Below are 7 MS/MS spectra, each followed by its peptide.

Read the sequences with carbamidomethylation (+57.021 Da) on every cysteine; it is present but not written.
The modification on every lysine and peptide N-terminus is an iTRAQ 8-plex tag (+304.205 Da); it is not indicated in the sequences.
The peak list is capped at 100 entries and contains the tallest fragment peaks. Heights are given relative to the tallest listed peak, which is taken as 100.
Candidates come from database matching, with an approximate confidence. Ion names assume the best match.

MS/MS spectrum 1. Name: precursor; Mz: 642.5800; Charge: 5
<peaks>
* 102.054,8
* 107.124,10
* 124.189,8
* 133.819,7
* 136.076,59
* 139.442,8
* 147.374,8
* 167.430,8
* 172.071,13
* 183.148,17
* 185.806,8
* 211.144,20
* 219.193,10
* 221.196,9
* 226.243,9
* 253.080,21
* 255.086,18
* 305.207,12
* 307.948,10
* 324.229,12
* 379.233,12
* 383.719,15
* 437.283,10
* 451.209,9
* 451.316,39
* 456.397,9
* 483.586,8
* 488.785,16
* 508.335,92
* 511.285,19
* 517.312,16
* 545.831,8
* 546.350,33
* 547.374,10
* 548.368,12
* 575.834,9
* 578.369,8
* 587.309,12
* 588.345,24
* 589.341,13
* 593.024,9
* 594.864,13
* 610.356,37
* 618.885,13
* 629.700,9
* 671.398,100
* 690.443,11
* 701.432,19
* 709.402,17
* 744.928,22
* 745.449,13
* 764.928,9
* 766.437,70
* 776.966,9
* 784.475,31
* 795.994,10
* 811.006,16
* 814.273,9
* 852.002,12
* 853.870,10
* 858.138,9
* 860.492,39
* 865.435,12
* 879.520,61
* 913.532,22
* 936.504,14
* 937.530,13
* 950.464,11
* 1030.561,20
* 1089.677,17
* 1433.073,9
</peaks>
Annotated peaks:
451.316	y1
508.335	y2
671.398	y3
784.475	y4
913.532	y5
618.885	y8^2
860.492	y13^2
546.350	b3
766.437	b5
879.520	b6
1089.677	b8
610.356	y8-17^2
745.449	y11-18^2
183.148	LP-28 internal
211.144	LP internal
324.229	LPL internal
511.285	PLVSN internal
102.054	immonium E
136.076	immonium Y
Peptide matches:
#1 LAGYGLPLVSNVPDGLTPLLEIYGK picked at isotope +1 (prob. 85%)

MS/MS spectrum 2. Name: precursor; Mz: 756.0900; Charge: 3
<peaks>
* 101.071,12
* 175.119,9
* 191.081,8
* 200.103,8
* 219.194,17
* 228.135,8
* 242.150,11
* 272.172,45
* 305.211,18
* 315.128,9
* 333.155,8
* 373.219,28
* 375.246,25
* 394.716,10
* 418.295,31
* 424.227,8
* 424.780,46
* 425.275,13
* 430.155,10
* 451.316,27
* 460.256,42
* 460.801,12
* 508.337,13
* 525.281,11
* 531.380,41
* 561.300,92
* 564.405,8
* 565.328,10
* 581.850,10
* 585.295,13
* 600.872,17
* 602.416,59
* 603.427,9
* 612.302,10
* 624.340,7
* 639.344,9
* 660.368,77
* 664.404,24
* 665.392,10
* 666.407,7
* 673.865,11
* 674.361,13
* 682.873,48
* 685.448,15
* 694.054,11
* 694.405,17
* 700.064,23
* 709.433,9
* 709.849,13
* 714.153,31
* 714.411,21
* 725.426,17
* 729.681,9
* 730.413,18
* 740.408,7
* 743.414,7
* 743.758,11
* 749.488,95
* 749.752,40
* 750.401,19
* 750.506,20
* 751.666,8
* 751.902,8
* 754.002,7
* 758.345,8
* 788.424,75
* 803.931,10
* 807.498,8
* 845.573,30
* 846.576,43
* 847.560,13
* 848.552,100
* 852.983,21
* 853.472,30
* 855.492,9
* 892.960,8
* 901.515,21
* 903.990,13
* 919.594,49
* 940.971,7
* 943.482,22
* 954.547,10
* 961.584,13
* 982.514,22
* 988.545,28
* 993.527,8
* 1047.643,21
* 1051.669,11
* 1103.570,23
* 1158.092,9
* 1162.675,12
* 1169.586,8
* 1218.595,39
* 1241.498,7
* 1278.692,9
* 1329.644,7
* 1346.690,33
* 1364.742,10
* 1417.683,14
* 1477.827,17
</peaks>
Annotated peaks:
175.119	y1
272.172	y2
373.219	y3
460.256	y4
561.300	y5
660.368	y6
788.424	y7
394.716	y7^2
901.515	y8
988.545	y9
1103.570	y10
1218.595	y11
1417.683	y13
418.295	b1
531.380	b2
602.416	b3
749.488	b4
848.552	b5
919.594	b6
1047.643	b7
1162.675	b8
1364.742	b10
1477.827	b11
1329.644	y12-17
749.752	precursor-18^3
200.103	AQ internal
228.135	QV internal
242.150	LQ internal
315.128	AQD internal
430.155	AQDD internal
101.071	immonium Q
305.211	cleaved tag
Peptide matches:
#1 LIAFVAQDDSLQVTSTPR picked at isotope +1 (prob. 99%)

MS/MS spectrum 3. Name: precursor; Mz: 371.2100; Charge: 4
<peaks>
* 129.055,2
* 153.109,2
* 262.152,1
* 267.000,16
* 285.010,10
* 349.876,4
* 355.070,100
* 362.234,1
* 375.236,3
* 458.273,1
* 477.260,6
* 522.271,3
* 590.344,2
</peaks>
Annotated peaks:
375.236	y3
362.234	b1
477.260	b2
590.344	b3
458.273	y4-18
Peptide matches:
#1 GDLVRCTTVR picked at isotope +1 (prob. 85%)

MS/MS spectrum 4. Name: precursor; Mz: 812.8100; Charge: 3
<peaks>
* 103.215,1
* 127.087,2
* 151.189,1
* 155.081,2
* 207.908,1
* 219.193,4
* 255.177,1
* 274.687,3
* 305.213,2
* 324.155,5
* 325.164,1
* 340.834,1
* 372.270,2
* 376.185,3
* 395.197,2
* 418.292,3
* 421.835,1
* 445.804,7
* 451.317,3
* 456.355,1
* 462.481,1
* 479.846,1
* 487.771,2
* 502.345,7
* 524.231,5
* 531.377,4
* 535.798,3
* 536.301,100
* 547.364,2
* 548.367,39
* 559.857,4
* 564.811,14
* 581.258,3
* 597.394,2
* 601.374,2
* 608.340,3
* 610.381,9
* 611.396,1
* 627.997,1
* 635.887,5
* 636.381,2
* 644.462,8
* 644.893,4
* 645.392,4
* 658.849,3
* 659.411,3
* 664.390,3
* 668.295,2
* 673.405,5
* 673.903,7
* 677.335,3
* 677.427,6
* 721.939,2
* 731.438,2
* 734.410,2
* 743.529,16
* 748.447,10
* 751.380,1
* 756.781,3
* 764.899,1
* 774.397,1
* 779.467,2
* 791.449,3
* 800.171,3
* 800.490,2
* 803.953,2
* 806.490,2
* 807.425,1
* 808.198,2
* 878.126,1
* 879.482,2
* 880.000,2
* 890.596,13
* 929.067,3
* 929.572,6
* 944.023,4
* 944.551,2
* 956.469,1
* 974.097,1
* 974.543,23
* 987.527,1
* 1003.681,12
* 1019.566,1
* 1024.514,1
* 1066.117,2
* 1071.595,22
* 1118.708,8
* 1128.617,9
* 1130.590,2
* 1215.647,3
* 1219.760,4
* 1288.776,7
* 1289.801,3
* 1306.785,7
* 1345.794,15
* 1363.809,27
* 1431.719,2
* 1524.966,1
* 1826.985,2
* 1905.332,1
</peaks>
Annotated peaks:
451.317	y1
548.367	y2
274.687	y2^2
748.447	y4
974.543	y6
487.771	y6^2
1071.595	y7
536.301	y7^2
1128.617	y8
564.811	y8^2
1215.647	y9
658.849	y10^2
1431.719	y11
418.292	b1
531.377	b2
644.462	b3
743.529	b4
890.596	b5
1003.681	b6
1118.708	b7
1219.760	b8
1306.785	b9
1363.809	b10
1288.776	b9-18
1345.794	b10-18
127.087	GP-28 internal
155.081	GP internal
324.155	PPE internal
376.185	FID internal
524.231	PPEAE internal
305.213	cleaved tag
Peptide matches:
#1 LLIVFIDTSGPPEAEPK picked at isotope +2 (prob. 99%)

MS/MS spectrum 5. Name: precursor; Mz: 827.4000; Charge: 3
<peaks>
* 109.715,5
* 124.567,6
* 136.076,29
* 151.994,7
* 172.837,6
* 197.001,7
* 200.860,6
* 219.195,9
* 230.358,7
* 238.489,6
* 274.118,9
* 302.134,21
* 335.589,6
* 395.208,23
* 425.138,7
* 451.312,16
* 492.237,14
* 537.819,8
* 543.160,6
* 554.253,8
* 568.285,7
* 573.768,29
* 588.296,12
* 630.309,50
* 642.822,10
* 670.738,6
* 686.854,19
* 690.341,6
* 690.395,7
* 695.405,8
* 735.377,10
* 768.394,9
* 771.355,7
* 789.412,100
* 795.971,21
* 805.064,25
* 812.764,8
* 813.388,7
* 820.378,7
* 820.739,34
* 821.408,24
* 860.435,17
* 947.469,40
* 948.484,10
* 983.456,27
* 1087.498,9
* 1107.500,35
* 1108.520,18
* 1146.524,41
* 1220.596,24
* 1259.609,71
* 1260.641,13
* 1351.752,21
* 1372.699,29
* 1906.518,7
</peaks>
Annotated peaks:
789.412	y7
395.208	y7^2
860.435	y8
947.469	y9
1107.500	y10
554.253	y10^2
1220.596	y11
983.456	b6
1146.524	b7
1259.609	b8
1372.699	b9
588.296	y5-17
821.408	precursor-17^3
136.076	immonium Y
Peptide matches:
#1 LM(ox)SESDYIICSAPSTVETR picked at isotope +1 (prob. 90%)

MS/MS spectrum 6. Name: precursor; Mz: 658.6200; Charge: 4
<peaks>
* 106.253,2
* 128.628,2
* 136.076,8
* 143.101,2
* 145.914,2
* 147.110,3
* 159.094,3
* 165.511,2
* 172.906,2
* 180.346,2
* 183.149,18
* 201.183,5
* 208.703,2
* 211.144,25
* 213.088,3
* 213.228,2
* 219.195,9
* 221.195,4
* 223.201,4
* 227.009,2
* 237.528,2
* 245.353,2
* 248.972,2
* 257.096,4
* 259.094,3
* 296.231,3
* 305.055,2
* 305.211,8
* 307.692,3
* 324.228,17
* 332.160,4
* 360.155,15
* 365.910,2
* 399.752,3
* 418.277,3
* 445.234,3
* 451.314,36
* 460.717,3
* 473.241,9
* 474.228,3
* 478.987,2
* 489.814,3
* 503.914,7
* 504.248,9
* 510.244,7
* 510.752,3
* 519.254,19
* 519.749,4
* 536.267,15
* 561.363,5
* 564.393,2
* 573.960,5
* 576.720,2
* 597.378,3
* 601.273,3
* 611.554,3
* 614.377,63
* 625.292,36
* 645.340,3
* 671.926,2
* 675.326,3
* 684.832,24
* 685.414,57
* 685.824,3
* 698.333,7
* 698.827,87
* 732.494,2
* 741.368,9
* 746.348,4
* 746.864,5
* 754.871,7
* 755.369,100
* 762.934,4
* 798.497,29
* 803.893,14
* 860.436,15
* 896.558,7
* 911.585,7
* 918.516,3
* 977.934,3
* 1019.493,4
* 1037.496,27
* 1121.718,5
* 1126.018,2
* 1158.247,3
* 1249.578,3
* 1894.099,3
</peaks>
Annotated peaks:
451.314	y1
614.377	y2
307.692	y2^2
685.414	y3
798.497	y4
399.752	y4^2
911.585	y5
1121.718	y7
561.363	y7^2
1037.496	b6
519.254	b6^2
1249.578	b8
625.292	b8^2
698.827	b9^2
755.369	b10^2
803.893	b11^2
860.436	b12^2
460.717	b5-18^2
1019.493	b6-18
510.244	b6-18^2
183.149	LP-28 internal
211.144	LP internal
213.088	PD internal
324.228	LPL internal
360.155	PDF internal
136.076	immonium Y
305.211	cleaved tag
Peptide matches:
#1 FHDM(ox)SVPDFLPLLLAYK picked at isotope +1 (prob. 95%)

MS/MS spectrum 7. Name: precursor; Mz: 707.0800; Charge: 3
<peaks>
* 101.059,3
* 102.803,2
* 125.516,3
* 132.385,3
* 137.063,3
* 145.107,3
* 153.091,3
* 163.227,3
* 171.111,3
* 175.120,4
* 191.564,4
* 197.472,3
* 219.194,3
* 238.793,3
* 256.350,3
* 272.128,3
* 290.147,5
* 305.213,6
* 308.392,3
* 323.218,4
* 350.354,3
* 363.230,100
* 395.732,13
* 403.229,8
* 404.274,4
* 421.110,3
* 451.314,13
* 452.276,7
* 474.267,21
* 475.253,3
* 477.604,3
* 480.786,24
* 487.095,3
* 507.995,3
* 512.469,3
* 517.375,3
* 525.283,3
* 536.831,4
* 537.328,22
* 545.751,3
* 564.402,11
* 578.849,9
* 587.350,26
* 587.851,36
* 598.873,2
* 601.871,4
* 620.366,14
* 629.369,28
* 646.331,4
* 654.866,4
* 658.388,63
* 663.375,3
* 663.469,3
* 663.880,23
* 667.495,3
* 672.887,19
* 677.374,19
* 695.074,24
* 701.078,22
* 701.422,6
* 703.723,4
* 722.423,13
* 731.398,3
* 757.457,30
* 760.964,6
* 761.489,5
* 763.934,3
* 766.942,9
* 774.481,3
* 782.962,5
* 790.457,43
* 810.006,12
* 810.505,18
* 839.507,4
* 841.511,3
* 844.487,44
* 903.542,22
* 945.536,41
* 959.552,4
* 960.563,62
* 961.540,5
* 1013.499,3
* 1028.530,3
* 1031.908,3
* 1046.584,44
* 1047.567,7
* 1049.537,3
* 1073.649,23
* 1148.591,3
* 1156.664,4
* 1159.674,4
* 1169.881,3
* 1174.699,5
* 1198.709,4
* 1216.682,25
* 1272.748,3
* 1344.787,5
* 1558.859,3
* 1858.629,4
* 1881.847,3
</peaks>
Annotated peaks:
175.120	y1
290.147	y2
403.229	y3
474.267	y4
587.350	y5
658.388	y6
757.457	y7
844.487	y8
945.536	y9
1046.584	y10
1159.674	y11
1216.682	y12
404.274	b1
677.374	b4
790.457	b5
903.542	b6
960.563	b7
1073.649	b8
1174.699	b9
137.063	y2-17^2
701.078	precursor-18^3
171.111	IG internal
305.213	cleaved tag
Peptide matches:
#1 VASDLIGLTTSVAIALN(deam)R (prob. 99%)

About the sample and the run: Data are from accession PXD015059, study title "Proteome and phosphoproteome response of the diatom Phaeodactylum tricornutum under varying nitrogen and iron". The analysed material came from Phaeodactylum tricornutum. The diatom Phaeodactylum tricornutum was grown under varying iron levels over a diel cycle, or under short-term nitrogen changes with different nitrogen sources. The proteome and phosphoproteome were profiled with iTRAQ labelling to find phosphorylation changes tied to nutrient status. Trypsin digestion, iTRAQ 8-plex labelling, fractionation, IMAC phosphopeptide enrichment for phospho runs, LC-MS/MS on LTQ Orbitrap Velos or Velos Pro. The enzyme used for digestion was trypsin. Instrument: LTQ Orbitrap Velos.